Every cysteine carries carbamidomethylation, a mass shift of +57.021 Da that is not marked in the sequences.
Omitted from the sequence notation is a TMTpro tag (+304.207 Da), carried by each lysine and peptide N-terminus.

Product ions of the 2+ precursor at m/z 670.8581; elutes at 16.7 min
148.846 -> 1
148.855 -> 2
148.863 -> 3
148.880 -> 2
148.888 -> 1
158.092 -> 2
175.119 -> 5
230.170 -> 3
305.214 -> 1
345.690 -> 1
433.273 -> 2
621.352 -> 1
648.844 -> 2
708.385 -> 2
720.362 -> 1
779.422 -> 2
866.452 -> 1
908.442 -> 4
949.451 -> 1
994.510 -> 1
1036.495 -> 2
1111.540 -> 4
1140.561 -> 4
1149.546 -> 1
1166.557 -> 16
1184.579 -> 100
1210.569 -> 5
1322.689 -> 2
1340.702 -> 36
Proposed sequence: QSTSASQTAR
Certainty: 90%
Other candidates: none found
Elemental formula: C47[13C]7H94N16[15N]2O21; Monoisotopic mass: 1339.7016 Da; Error: +0.0 ppm; Matched intensity: 28%; Cleavages seen: 7 of 9; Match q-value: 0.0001; Source protein: Phospholipid-transporting ATPase VA (Atp10a, O54827); Residues: 1432-1441
Labelled peaks: 158.092 (y1-NH3), 175.119 (y1), 305.214 (intact tag), 433.273 (b1), 621.352 (b3), 708.385 (b4), 720.362 (y7), 779.422 (b5), 866.452 (b6), 908.442 (y9), 994.510 (b7), 1340.702 (p)

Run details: The biological source of the sample is Mus musculus. Sample conditions: material: chondrocytes; extract: total protein (unenriched); fraction: 04. The enzyme used for digestion was trypsin. Note that the instrument was Orbitrap Fusion Lumos.